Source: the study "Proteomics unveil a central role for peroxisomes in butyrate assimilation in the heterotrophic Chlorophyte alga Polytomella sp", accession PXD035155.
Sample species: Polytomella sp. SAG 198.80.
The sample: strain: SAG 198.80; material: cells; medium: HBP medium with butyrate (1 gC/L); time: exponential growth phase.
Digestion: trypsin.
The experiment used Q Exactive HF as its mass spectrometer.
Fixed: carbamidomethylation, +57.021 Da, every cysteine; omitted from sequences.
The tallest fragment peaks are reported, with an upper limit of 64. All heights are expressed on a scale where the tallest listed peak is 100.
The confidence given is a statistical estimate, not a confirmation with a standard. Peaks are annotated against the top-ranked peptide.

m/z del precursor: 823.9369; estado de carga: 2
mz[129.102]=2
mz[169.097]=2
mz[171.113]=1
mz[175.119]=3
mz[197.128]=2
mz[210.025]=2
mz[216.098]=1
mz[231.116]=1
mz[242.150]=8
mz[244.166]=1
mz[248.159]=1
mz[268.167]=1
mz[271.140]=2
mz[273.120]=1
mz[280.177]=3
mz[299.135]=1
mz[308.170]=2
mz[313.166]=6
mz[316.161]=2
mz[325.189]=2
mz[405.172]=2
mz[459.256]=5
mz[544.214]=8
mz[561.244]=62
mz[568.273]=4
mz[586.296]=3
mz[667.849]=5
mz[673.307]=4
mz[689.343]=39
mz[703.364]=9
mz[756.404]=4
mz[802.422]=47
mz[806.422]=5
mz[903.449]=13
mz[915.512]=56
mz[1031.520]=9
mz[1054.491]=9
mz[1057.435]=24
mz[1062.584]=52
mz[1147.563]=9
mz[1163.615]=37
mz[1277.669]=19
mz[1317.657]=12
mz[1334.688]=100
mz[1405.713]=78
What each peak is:
y1 175.12
y4 561.24
y5 689.34
y6 802.42
y7 915.51
y8 1062.58
y9 1163.62
y10 1277.67
y11 1334.69
y11++ 667.85
y12 1405.71
y12++ 703.36
b3 242.15
y4-NH3 544.21
y11-NH3 1317.66
b7-NH3 568.27
AV internal 171.11
NT internal 216.10
GNT internal 273.12
Peptide: AAVAGNTFILKPCER
Reliability: confident
Also possible: -
Formula: C72H119N21O21S | Calculated monoisotopic mass: 1645.8610 Da | Mass error: -1.1 ppm | Explained intensity: 82% | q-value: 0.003 | Source protein: methylmalonate-semialdehyde dehydrogenase (CoA acylating) (PPAR00522_LOCUS416, A0A7S0UIT6) | Measured neutral mass: 1645.859 Da